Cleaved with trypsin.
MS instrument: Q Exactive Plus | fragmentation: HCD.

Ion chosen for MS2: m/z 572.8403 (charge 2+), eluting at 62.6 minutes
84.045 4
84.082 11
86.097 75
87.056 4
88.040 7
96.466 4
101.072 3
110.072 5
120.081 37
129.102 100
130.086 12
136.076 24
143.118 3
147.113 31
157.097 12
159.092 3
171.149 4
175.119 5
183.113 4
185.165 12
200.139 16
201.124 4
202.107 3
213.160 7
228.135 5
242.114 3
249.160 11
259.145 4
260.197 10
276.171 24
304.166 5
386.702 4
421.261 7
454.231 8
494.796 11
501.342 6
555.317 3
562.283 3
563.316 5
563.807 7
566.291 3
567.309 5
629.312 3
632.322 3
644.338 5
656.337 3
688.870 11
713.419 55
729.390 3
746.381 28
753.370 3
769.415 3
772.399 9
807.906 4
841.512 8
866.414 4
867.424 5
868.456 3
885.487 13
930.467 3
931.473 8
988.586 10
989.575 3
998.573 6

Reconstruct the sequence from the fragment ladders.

For the precursor at m/z 572.8403 in charge state 2+, the neutral mass is 1143.666 Da.

y ladder from the C-terminus, baseline water + proton = 19.018:
y1 147.113: +128.095 = K
y2 260.197: +113.084 = L/I
y4 501.342: +241.145 = maybe L/I + Q; order not shown
y6 713.419: +212.077 = maybe D + P; order not shown
y7 841.512: +128.093 = K
y8 988.586: +147.074 = F
End of the y ladder to MH+: 156.09 = maybe R, or G + V; order not shown

In the b series, reading runs from the N-terminus and begins at a proton (1.007):
b 157.097: +156.090 = maybe R, or G + V; order not shown
b 304.166: +147.069 = F
b 644.338: +340.172 = residues not identified by this step
b 772.399: +128.061 = Q
b 885.487: +113.088 = L/I
b 998.573: +113.086 = L/I
Subtracting water and the last b ion from MH+: 128.09 = K

The steps fix [gap 156.090]FK[gap 212.077]QLLK, where a mass stands for residues that they leave open. Each L may be isoleucine.

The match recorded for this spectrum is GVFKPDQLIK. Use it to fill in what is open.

Gap 156.090 -> GV (156.090)
Gap 212.077 -> PD (212.080)
Calculated mass 1143.665 Da; observed 1143.666 Da.

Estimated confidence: confident, 99%
Assigned peaks:
| m/z | ion |
|---|---|
| 84.05 | Q-17 immonium |
| 84.08 | K-17 immonium |
| 86.10 | L/I immonium |
| 88.04 | D immonium |
| 101.07 | Q immonium |
| 120.08 | F immonium |
| 129.10 | a2 |
| 130.09 | y1-17 |
| 147.11 | y1 |
| 157.10 | b2 |
| 260.20 | y2 |
| 276.17 | a3 |
| 304.17 | b3 |
| 386.70 | b7(2+) |
| 421.26 | y7(2+) |
| 454.23 | internal-PDQL |
| 494.80 | y8(2+) |
| 501.34 | y4 |
| 644.34 | b6 |
| 713.42 | y6 |
| 772.40 | b7 |
| 841.51 | y7 |
| 868.46 | b8-17 |
| 885.49 | b8 |
| 988.59 | y8 |
| 998.57 | b9 |